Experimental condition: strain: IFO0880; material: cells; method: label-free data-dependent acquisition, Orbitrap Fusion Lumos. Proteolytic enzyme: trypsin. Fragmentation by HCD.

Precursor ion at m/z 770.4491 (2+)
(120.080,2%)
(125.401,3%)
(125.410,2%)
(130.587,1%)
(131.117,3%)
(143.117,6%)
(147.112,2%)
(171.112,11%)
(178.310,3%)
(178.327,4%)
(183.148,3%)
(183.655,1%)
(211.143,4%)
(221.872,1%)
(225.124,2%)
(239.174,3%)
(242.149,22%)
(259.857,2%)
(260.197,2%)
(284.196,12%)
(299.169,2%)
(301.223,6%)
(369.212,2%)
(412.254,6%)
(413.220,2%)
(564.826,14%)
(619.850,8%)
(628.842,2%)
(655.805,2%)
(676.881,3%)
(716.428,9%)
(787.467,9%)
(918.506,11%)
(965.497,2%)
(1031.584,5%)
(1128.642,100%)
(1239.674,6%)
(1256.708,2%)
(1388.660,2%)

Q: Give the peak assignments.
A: 143.117 a(2), 147.112 y(1), 171.112 b(2), 183.148 internal PI-CO, 211.143 internal PI, 242.149 internal LQ, 260.197 y(2), 284.196 b(3), 412.254 b(4), 413.220 internal PIMA, 564.826 y(11) 2+, 619.850 y(12)-H2O 2+, 676.881 y(13)-NH3 2+, 716.428 y(7), 787.467 y(8), 918.506 y(9), 1031.584 y(10), 1128.642 y(11), 1239.674 y(12)-NH3, 1256.708 y(12)

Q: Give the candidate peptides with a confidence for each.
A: AVLQPIMAGNTAILK
How sure: 0.99